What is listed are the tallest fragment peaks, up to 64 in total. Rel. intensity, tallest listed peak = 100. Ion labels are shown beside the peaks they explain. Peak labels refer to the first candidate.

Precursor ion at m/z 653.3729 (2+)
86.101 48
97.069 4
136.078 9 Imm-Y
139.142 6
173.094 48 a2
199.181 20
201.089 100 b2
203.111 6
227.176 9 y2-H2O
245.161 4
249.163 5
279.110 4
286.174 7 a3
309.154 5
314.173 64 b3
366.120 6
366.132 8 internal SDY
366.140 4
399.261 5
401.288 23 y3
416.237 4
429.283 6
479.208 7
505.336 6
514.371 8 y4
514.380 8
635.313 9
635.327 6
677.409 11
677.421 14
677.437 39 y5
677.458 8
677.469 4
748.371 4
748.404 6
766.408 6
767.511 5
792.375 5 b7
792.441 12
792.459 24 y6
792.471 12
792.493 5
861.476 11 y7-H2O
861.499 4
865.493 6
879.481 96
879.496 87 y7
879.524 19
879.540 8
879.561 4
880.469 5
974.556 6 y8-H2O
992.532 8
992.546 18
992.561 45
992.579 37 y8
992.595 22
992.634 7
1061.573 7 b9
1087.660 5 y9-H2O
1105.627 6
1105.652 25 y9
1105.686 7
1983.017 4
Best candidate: AELLSDYIRLL 99%
Modified residues: none | Formula: C60H100N14O18 | Precursor mass error: -2.1 ppm | Intensity explained: 50% | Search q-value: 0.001 | From protein: Sorting nexin-1 (SNX1, Q13596) | Location: 393-403 | Taxon: Homo sapiens | Precursor neutral mass: 1304.731 Da

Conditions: Material from Homo sapiens was analysed. The study asks whether the peptide-editing chaperone tapasin focuses the MHC class I peptide repertoire toward high-affinity ligands. MHC class I peptides were eluted from 721.220 cells engineered to express tapasin and one of three closely related allomorphs: HLA-B*44:02 (tapasin dependent), HLA-B*44:05 (tapasin independent) or HLA-B*44:05 W147A (tapasin dependent). The peptides of each line were fractionated into pools and analysed by mass spectrometry. Protease treatment was omitted before the peptides were measured. Spectrometer: TripleTOF 5600.